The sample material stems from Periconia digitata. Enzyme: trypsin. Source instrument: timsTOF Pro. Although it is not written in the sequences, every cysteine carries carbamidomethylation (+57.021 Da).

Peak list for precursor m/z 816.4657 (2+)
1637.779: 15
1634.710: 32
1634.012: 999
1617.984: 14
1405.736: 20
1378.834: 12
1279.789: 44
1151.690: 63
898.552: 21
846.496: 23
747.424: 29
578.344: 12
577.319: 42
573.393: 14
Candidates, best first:
- LLGNFQLVGIPPAHR - 60%
Assigned peaks:
m/z 577.319: y5
m/z 747.424: y7 +GI
m/z 846.496: y8 +V